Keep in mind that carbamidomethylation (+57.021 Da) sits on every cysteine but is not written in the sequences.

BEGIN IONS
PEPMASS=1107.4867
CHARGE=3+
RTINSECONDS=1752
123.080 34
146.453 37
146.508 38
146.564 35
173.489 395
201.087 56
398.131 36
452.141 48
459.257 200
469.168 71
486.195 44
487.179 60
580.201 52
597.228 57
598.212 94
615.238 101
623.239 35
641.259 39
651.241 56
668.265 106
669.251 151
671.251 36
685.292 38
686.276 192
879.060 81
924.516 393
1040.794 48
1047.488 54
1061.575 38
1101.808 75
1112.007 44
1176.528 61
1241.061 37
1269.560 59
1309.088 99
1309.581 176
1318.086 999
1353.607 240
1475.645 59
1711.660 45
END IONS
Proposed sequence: AEGNN(deam)QAPGEEEEEEEEATNTHPPASLPSQK
ID confidence: tentative, 45%
Lower-ranked matches: AEGN(deam)NQAPGEEEEEEEEATNTHPPASLPSQK (doubtful, 35%); AEGNNQ(deam)APGEEEEEEEEATNTHPPASLPSQK (doubtful, 5%)
The site of the modification is ambiguous.
Source protein: Chromogranin-A (CHGA, P10645) | Taxon: Homo sapiens | Observed mass: 3319.438 Da
Peaks accounted for, assuming the first:
| m/z | ion |
|---|---|
| 1318.086 | y24++ |
| 924.516 | y9 |
| 1353.607 | y25++ |
| 459.257 | y4 |
| 686.276 | b7 |
| 1309.581 | y24-NH3++ |
| 669.251 | b7-NH3 |
| 668.265 | b7-H2O |
| 615.238 | b6 |
| 1309.088 | y24-H2O++ |
| 598.212 | b6-NH3 |
| 1101.808 | prec-NH3+++ |
| 469.168 | b5-H2O |
| 1176.528 | y21++ |
| 487.179 | b5 |
| 1269.560 | y23++ |
| 597.228 | b6-H2O |
| 201.087 | b2 |
| 1047.488 | y19++ |
| 1040.794 | y29+++ |
| 1112.007 | y20++ |
| 1061.575 | y10 |
| 1241.061 | y22++ |
| 671.251 | int. PGEEEE |

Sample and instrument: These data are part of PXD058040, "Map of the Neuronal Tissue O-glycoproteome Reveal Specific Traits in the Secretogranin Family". The sample was prepared from Homo sapiens. Protein cleavage by trypsin. Spectra from Orbitrap Fusion, fragmentation method HCD.